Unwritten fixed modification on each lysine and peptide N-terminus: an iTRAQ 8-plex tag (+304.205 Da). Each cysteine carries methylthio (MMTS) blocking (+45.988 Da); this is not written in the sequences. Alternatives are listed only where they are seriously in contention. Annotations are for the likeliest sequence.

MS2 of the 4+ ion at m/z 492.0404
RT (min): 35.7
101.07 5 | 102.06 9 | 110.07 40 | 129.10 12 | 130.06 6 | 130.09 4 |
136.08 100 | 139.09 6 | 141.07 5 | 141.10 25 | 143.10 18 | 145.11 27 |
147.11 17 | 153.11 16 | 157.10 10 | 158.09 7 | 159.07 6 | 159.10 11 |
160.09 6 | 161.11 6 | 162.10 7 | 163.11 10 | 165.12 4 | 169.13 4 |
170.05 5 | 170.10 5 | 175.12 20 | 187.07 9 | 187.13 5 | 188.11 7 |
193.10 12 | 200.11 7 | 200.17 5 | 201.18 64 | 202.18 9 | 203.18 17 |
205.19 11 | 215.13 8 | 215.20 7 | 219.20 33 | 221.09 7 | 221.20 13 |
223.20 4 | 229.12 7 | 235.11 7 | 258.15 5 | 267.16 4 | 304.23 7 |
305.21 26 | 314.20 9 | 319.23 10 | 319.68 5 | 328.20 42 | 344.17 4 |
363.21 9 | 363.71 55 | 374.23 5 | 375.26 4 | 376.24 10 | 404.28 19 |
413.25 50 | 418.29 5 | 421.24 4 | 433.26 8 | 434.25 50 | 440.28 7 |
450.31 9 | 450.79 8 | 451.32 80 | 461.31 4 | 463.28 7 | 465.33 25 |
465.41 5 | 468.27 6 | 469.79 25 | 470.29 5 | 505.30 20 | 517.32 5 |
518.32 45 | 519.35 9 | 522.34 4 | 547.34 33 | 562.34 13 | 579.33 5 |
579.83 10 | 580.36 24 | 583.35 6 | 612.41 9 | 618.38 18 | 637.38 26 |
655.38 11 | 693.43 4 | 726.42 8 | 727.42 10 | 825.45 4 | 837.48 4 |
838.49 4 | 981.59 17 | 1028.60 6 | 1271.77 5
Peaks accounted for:
451.32  y1
580.36  y2
637.38  y3
404.28  b1
518.32  b2
655.38  b3
328.20  b3²⁺
726.42  b4
363.71  b4²⁺
413.25  b5²⁺
469.79  b6²⁺
505.30  b7²⁺
583.35  b9²⁺
562.34  y2-H2O
319.68  b3-NH3²⁺
110.07  imm H
136.08  imm Y
305.21  tag ion
Ranked matches: {"VNHAVLAVGYGEK": "99%"}
Precursor error: +1.0 ppm; Source protein: Pro-cathepsin H (CTSH, P09668); Stretches of unproven order: V8-G9

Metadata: This sample is of Homo sapiens origin. The peptides come from proteins digested with trypsin. Measured on TripleTOF 5600.